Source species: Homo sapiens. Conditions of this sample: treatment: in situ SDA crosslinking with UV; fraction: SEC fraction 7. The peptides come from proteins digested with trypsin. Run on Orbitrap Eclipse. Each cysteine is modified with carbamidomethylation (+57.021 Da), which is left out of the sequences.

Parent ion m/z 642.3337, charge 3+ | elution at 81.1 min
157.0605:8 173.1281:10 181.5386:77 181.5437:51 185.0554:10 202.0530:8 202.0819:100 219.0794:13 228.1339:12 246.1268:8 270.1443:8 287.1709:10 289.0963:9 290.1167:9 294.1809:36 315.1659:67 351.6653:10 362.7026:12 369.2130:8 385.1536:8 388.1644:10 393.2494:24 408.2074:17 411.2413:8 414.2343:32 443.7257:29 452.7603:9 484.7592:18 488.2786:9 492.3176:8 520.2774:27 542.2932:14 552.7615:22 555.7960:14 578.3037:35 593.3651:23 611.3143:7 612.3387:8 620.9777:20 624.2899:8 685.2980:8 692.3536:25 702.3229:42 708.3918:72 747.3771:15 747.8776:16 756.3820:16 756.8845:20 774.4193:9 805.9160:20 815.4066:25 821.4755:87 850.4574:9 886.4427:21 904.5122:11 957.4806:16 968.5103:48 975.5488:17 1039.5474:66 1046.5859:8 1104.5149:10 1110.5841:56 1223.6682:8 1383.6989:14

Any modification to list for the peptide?
Yes. Modification(s): oxidation on M10.

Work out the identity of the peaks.
294.1809 → y2 +FK
393.2494 → y3 +V
492.3176 → y4 +V
593.3651 → y5 +T
708.3918 → y6 +D
821.4755 → y7 +L
411.2413 → y7++
968.5103 → y8 +M(ox)
484.7592 → y8++
1039.5474 → y9 +A
520.2774 → y9++
1110.5841 → y10 +A
555.7960 → y10++
1223.6682 → y11 +L
612.3387 → y11++
1383.6989 → y12 +C
692.3536 → y12++
756.3820 → y13++ +Q
805.9160 → y14++ +V
202.0819 → b2 +SN
315.1659 → b3 +I
414.2343 → b4 +V
542.2932 → b5 +Q
702.3229 → b6 +C
815.4066 → b7 +L
886.4427 → b8 +A
957.4806 → b9 +A
1104.5149 → b10 +M(ox)
904.5122 → y8-CH4SO
452.7603 → y8-CH4SO++
975.5488 → y9-CH4SO
488.2786 → y9-CH4SO++
1046.5859 → y10-CH4SO
747.3771 → y13-H2O++
185.0554 → b2-NH3
685.2980 → b6-NH3
287.1709 → a3
219.0794 → int. AM(ox)
228.1339 → int. NI
289.0963 → int. QC
290.1167 → int. AAM(ox)
388.1644 → int. VQC
747.8776 → y13-H2O++ iso1
756.8845 → y13++ iso1

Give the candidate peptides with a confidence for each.
  SNIVQCLAAM(ox)LDTVVFK: 0.99

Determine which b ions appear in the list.
b2, b3, b4, b5, b6, b7, b8, b9 and b10.

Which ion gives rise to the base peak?
The peak at m/z 202.0819 is the ion b2, which here means the first 2 residues (SN), charge 1+.

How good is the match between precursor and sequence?
Against the calculated m/z of 642.3339, the error is -0.3 ppm.

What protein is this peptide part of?
26S proteasome non-ATPase regulatory subunit 14 (PSMD14, O00487), residues 294 to 310.